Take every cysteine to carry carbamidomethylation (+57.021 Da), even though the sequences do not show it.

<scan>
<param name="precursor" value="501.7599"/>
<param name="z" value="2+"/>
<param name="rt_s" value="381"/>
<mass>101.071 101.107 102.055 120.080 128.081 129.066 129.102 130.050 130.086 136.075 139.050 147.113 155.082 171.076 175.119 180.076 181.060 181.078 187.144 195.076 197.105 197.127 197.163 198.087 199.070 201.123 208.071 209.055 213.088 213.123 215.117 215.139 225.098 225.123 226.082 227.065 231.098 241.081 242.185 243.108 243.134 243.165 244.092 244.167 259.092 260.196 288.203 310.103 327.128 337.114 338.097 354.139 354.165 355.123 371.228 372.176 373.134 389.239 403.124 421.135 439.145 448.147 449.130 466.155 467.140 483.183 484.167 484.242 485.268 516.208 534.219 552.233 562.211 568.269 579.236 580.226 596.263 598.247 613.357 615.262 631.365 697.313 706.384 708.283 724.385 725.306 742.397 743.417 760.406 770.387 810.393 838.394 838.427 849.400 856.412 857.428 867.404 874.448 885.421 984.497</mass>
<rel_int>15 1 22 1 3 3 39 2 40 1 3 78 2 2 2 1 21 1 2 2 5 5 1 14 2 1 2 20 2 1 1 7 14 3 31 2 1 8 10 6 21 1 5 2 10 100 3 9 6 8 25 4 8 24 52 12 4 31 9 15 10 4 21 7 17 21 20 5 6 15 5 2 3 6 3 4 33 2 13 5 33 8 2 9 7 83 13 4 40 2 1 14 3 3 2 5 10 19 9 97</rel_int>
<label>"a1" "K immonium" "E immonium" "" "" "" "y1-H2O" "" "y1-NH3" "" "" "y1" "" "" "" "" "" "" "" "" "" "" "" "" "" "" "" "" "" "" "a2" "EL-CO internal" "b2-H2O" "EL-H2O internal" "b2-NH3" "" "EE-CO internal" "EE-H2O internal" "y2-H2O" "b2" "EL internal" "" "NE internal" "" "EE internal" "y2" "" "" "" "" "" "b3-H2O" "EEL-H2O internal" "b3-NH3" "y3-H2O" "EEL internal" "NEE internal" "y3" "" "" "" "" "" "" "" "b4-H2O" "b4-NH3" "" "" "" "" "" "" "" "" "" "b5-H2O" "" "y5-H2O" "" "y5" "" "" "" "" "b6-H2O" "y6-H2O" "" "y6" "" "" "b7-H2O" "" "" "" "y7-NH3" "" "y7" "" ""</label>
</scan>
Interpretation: QNEELEIK [99%]
Mods: none
Calculated monoisotopic mass: 1001.5029 Da
Cleavages seen: 6 of 7
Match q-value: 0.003
Precursor neutral mass: 1001.505 Da
Order not shown by the fragments: E4-L5

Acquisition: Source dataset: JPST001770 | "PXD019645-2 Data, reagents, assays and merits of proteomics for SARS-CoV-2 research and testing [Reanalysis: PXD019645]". Digestion of the proteins employed trypsin. What were the spectra measured on? Orbitrap Fusion Lumos.